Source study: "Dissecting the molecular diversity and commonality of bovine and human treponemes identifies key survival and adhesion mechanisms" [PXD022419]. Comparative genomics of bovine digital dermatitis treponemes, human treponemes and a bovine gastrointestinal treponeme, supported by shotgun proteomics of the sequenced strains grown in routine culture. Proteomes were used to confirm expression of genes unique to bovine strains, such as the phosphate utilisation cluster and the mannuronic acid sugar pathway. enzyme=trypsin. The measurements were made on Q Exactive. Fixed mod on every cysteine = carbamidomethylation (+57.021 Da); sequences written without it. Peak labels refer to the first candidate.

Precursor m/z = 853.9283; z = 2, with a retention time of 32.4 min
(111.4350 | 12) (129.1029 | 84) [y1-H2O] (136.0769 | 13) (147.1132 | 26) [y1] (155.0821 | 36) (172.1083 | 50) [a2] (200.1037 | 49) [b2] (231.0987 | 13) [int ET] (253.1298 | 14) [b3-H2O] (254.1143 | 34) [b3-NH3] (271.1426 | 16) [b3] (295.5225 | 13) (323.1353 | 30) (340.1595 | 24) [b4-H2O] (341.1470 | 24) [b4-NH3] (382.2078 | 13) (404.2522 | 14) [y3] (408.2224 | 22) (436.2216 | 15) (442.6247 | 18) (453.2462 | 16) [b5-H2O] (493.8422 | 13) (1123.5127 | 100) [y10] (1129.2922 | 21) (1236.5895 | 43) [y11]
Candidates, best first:
#1 QAASLLSDSETEAEKK [probable, 90%]
Mods: none
Theoretical neutral mass: 1705.8370 Da
Precursor mass error: +2.9 ppm
Matched intensity: 71%
Cleavages seen: 6 of 15
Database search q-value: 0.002
Protein match: ATPase (FUT82_06450, A0A0B7GTE2)